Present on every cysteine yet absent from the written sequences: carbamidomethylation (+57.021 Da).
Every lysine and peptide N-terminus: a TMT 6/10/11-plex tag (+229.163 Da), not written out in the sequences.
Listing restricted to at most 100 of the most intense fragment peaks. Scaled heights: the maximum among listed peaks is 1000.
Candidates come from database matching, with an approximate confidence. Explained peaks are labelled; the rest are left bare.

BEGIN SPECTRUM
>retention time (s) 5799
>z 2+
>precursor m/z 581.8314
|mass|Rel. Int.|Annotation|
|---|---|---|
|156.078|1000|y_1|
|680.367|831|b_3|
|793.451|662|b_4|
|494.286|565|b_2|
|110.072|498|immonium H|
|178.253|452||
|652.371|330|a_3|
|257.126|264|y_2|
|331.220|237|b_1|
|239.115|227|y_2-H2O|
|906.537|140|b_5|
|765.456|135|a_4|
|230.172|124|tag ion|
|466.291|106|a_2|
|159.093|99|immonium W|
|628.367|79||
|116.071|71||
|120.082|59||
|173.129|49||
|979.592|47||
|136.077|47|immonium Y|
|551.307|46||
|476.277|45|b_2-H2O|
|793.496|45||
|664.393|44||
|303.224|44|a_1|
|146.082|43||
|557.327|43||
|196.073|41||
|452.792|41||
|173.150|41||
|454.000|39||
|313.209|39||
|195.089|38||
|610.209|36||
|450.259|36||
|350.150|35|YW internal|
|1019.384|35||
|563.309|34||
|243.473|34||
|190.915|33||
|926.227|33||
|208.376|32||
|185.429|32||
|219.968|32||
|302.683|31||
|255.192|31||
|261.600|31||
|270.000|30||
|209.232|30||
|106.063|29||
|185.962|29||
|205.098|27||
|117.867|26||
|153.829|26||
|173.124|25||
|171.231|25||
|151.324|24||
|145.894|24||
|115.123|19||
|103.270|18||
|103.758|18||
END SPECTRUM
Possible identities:
  TYWLLTH: near certain
Chemical formula: C54[13C]4H84N11[15N]O13 | Intensity explained: 73% | Termini: one end was not made by the enzyme

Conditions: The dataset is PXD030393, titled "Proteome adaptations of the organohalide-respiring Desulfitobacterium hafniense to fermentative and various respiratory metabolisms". Source organism: Desulfitobacterium hafniense DCB-2. Sample conditions: strain: DCB-2; material: cells; extract: OFF-Gel peptide fraction; fraction: 10. Proteins were cut into peptides with trypsin. MS/MS on Orbitrap Fusion Lumos, fragmentation by HCD.